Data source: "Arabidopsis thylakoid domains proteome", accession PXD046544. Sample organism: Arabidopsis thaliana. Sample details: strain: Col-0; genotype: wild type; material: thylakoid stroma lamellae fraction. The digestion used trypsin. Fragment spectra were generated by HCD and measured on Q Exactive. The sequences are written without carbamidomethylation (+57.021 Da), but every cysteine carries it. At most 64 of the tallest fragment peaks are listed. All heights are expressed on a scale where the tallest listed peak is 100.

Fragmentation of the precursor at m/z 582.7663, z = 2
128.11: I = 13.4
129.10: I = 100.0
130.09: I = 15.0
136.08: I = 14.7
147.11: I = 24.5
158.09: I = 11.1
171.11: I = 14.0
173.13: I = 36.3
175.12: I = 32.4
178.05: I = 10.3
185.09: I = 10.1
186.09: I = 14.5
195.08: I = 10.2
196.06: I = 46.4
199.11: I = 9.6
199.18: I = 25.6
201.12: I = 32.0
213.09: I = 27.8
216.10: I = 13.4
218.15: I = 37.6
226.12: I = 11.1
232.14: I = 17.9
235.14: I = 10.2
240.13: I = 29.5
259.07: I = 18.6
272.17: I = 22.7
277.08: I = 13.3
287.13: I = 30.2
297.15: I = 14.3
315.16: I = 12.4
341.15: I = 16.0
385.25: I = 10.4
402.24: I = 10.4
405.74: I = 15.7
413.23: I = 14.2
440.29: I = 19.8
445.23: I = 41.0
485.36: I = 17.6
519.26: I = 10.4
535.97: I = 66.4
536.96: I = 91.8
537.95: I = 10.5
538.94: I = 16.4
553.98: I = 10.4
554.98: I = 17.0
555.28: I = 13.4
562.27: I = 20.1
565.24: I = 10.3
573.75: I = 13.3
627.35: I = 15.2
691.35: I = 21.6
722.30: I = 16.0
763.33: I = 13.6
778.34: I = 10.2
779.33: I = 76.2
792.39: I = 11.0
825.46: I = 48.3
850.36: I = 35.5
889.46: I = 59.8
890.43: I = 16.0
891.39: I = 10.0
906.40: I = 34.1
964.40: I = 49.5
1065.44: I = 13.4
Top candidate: VTNAGCCGIGR (99%)
Theoretical neutral mass: 1163.5176 Da; Share of listed intensity explained: 27%; Backbone bonds with an ion: 9 of 10; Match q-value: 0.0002; Neutral mass: 1163.518 Da; Residues the ladder does not order: G8-I9
Marked peaks:
158.09  y1-NH3
173.13  a2
175.12  y1
201.12  b2
232.14  y2
287.13  int TNA
297.15  b3-H2O
315.16  b3
402.24  y4
562.27  y5
573.75  parent-H2O++
722.30  y6
779.33  y7
850.36  y8
964.40  y9
1065.44  y10